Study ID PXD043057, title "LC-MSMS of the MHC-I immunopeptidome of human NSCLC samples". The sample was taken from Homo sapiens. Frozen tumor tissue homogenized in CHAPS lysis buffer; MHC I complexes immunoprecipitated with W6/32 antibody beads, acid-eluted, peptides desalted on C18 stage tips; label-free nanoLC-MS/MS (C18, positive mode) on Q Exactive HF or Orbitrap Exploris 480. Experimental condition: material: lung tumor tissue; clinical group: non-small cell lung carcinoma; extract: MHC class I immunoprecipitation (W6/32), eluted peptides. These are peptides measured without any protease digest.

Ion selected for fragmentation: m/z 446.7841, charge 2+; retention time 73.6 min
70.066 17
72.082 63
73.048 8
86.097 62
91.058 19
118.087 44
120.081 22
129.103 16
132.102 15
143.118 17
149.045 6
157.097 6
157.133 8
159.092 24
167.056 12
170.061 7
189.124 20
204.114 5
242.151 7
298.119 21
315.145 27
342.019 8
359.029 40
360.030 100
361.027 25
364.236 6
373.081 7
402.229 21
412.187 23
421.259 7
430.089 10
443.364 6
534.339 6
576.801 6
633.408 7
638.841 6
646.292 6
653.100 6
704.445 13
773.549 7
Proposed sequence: ILHGLVAAV (almost certain)
Modifications: none
Chemical formula: C42H73N11O10
Calculated monoisotopic mass: 891.5542 Da
Error: -0.6 ppm
Share of listed intensity explained: 32%
Bond coverage: 6 of 8
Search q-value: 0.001
Observed mass: 891.554 Da
Fragment annotation: imm V = 72.082; imm L/I = 86.097; y1 = 118.087; y2 = 189.124; y3-18 = 242.151; b3 = 364.236; b4 = 421.259; b5 = 534.339; b6 = 633.408; b7 = 704.445